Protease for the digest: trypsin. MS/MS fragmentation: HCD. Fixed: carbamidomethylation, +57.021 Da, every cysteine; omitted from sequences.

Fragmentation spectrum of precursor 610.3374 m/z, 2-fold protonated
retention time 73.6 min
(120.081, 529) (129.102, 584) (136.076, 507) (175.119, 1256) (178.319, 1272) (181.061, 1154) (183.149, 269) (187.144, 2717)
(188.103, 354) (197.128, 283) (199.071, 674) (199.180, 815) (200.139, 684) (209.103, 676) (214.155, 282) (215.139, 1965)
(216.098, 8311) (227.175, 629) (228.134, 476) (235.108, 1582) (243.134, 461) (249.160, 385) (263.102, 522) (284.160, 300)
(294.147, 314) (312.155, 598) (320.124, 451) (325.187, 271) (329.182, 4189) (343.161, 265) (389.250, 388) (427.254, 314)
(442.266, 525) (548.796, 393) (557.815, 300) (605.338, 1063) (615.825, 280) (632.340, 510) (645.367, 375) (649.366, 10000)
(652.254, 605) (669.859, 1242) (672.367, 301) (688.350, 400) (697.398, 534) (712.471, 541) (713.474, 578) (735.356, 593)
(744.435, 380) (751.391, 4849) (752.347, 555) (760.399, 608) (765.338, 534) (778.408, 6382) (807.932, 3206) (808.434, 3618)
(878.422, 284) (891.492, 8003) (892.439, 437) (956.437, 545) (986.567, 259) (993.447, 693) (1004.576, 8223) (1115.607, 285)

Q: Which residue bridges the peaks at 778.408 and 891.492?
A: The two peaks differ by 113.084; this matches leucine or isoleucine (L/I), residue mass 113.084.

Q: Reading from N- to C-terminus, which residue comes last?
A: R, arginine.

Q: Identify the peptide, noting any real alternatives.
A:
1) SQLLEPYTLR 99%

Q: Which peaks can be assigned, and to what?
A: 175.119 (y1), 389.250 (y3), 649.366 (y5), 325.187 (y5^2), 778.408 (y6), 891.492 (y7), 1004.576 (y8), 216.098 (b2), 329.182 (b3), 442.266 (b4), 632.340 (y5-17), 760.399 (y6-18), 986.567 (y8-18), 1115.607 (y9-17), 557.815 (y9-18^2), 199.071 (b2-17), 312.155 (b3-17), 188.103 (a2), 187.144 (int. TL-28), 197.128 (int. TL-18), 199.180 (int. LL-28), 215.139 (int. TL), 227.175 (int. LL), 243.134 (int. LE), 136.076 (imm. Y)
Probably mixed in: NLDLIMGCER [z=2] - 228.134 (b2), 343.161 (b3), 652.254 (y5), 765.338 (y6), 878.422 (y7), 993.447 (y8)